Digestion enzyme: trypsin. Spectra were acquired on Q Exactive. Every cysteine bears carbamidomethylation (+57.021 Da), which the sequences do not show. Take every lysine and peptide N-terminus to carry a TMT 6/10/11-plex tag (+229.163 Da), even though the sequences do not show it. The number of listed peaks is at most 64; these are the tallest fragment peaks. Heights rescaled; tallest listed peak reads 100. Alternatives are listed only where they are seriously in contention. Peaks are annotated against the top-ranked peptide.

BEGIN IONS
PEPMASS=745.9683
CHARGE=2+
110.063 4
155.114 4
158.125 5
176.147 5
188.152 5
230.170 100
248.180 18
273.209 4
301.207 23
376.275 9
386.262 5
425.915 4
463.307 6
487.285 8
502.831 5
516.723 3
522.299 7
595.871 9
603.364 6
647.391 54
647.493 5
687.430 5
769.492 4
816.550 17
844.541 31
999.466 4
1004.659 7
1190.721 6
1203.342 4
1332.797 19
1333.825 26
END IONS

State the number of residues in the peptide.
Residues: 7.

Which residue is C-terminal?
Lysine (K).

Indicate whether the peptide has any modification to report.
No, there is none to report.

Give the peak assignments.
ion	m/z
y1	376.275
y2	463.307
y4	647.391
y5	1004.659
y5++	502.831
y6	1190.721
y6++	595.871
b1	301.207
b2	487.285
b3	844.541
a1	273.209
a3	816.550
intact tag	230.170

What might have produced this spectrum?
AWKPSSK
Confidence: highly likely

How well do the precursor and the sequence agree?
The computed m/z is 745.9685; the error is therefore -0.3 ppm.